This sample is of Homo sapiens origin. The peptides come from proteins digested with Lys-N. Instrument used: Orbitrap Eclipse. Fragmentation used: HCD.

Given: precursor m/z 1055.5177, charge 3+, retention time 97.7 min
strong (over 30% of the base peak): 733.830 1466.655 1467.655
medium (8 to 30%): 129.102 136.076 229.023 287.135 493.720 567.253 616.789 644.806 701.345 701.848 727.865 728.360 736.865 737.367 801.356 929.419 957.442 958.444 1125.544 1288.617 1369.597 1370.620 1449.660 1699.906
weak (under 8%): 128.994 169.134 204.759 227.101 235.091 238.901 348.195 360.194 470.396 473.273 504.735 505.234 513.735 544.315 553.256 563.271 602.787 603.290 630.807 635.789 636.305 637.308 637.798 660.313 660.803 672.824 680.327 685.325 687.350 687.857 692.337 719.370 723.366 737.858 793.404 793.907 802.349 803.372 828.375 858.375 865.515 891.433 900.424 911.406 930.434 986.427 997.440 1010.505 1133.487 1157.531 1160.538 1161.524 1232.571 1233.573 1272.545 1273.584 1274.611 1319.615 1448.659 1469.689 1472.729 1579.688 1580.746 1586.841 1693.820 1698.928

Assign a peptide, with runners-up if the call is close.
KSPEEGAETPVYLALLPPDAEGPHGQFVSE, probability 99%

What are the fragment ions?
136.076 immonium Y | 227.101 int PE | 235.091 y2 | 360.194 int PVY | 473.273 int PVYL | 504.735 b10-H2O^2 | 505.234 b10-NH3^2 | 513.735 b10^2 | 544.315 int PVYLA | 553.256 b5-H2O | 563.271 b11^2 | 635.789 b12-H2O^2 | 636.305 b12-NH3^2 | 644.806 b12^2 | 692.337 b13-H2O^2 | 701.345 b13^2 | 701.848 b13^2 iso1 | 727.865 b14-H2O^2 | 728.360 b14-NH3^2 | 733.830 y14^2 | 736.865 b14^2 | 737.367 b14^2 iso1 | 793.404 b15^2 | 793.907 b15^2 iso1 | 803.372 y7 | 828.375 b8 | 900.424 y8 | 911.406 b9-H2O | 929.419 b9 | 957.442 y9 | 958.444 y9 iso1 | 1125.544 b11 | 1157.531 y11 | 1272.545 y12 | 1288.617 b12 | 1369.597 y13 | 1448.659 y14-H2O | 1449.660 y14-H2O iso1 | 1466.655 y14 | 1467.655 y14 iso1 | 1472.729 b14

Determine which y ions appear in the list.
y2, y7, y8, y9, y11, y12, y13 and y14.

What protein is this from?
Carbonyl reductase [NADPH] 1 (CBR1, P16152), residues 242 to 271.

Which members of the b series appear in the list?
b8, b9, b10, b11, b12, b13, b14 and b15.

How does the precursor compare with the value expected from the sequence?
Calc. m/z 1055.5189, error -1.2 ppm.